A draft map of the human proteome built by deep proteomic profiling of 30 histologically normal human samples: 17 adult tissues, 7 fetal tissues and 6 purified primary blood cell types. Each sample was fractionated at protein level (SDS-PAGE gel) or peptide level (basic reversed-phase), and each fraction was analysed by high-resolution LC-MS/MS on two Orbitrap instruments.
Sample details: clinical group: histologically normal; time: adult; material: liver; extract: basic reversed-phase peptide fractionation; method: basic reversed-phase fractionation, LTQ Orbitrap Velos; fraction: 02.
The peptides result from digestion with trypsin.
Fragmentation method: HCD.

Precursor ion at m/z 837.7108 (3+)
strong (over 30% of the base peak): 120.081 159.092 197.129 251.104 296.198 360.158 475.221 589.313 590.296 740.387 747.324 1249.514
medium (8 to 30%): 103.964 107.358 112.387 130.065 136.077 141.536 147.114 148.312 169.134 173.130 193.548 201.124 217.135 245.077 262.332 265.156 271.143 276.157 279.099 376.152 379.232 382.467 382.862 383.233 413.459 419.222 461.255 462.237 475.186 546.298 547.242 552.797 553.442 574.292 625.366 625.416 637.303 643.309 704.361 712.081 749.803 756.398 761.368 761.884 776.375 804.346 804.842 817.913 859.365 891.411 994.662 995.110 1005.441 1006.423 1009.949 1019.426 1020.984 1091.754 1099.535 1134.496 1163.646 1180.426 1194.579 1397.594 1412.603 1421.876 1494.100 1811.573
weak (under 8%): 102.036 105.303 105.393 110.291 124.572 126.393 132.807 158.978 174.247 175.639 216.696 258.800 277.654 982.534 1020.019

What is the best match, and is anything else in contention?
  DYPVVSIEDPFDQDDWGAWQ[Deamidated]K (confidence 99%)

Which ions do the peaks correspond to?
120.081 -> imm. F | 136.077 -> imm. Y | 147.114 -> y(1) | 159.092 -> imm. W | 169.134 -> int PV-CO | 173.130 -> int SI-CO | 197.129 -> int PV | 201.124 -> int SI | 245.077 -> int ED | 251.104 -> a(2) | 276.157 -> y(2) | 279.099 -> b(2) | 296.198 -> int PVV | 360.158 -> int DPF | 376.152 -> b(3) | 383.233 -> int PVVS | 462.237 -> y(3) | 475.186 -> int DPFD | 475.221 -> b(4) | 546.298 -> a(5) | 574.292 -> b(5) | 590.296 -> y(5) | 643.309 -> b(6)-H2O | 747.324 -> y(12)(2+) | 756.398 -> b(7)-H2O | 776.375 -> y(6) | 804.842 -> y(13)(2+) | 891.411 -> y(7) | 1006.423 -> y(8) | 1009.949 -> y(17)-H2O(2+) | 1134.496 -> y(9) | 1249.514 -> y(10)

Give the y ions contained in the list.
y1, y2, y3, y5, y6, y7, y8, y9, y10, y12 and y13.

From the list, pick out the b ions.
b2, b3, b4 and b5.

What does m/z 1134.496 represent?
m/z 1134.496, ion y(9), the last 9 residues (QDDWGAWQK), charge 1+.